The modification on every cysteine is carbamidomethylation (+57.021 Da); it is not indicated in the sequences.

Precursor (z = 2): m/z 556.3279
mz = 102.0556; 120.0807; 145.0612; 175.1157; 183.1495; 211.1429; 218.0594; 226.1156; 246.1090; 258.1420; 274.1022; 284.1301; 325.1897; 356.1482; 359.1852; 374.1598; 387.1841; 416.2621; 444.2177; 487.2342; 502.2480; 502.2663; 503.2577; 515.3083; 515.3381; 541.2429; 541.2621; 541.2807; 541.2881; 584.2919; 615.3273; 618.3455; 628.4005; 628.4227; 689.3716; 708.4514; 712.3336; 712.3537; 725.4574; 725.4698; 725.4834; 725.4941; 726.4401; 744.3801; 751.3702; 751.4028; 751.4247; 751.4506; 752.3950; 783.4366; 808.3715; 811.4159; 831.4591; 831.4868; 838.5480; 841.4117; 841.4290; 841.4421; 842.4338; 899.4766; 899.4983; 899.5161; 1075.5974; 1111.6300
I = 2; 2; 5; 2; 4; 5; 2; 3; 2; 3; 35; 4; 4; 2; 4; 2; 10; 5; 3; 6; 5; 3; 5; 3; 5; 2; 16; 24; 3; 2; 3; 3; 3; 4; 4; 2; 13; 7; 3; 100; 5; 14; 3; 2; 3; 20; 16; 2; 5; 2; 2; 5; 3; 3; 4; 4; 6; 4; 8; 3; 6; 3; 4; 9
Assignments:
175.1157 → y1
416.2621 → y4
515.3381 → y5
628.4227 → y6
725.4698 → y7
838.5480 → y8
145.0612 → b2
274.1022 → b3
387.1841 → b4
708.4514 → y7-NH3
246.1090 → a3
102.0556 → E immonium
Peptide matches:
#1 SGEIPLVVAAR - 0.99
Modifications: none
Bonds covered: 7 of 10
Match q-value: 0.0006

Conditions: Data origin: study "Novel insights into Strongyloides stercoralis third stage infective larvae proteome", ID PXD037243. The sample material stems from Strongyloides stercoralis. Recorded for this sample: material: infective third-stage larvae (iL3); time: 3 days agar plate culture; extract: RapiGest SF in TEAB lysate, tryptic digest. Peptides were generated by digestion with trypsin. The instrument in this experiment was TripleTOF 5600.